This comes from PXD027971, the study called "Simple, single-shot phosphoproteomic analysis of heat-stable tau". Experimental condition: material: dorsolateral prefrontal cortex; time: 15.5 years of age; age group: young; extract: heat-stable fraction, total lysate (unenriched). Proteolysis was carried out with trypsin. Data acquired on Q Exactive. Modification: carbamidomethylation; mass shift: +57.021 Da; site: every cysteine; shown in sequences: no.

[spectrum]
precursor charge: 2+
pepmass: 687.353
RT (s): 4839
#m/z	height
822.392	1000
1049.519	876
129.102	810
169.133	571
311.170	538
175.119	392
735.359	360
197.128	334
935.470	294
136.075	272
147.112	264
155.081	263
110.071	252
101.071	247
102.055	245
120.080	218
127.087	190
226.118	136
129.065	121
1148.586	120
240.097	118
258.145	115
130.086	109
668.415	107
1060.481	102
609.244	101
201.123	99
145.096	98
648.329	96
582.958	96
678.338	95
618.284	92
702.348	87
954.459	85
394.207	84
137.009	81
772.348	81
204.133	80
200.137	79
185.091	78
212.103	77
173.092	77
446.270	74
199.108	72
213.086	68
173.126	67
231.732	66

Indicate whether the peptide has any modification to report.
None to report.

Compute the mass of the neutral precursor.
It is 1372.691 Da, since (m/z − 1.00728) × 2 gives that value.

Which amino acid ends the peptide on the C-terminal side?
Arginine, i.e. R.

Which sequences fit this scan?
GAPVNISSSDLTGR (0.99)

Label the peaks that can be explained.
a2 (101.071), b2 (129.065), y1 (175.119), b3 (226.118), int PVN (311.170), y4 (446.270), y6 (648.329), y7 (735.359), y8 (822.392), y9 (935.470), y10 (1049.519), y11 (1148.586)

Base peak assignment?
m/z 822.392 is identified as y8, representing the last 8 residues (SSSDLTGR), charge 1+.

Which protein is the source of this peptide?
non-specific serine/threonine protein kinase (CSNK1D, A0A5F8A113, Macaca mulatta), residues 376 to 389; the same sequence is also encoded elsewhere (other genes: 1).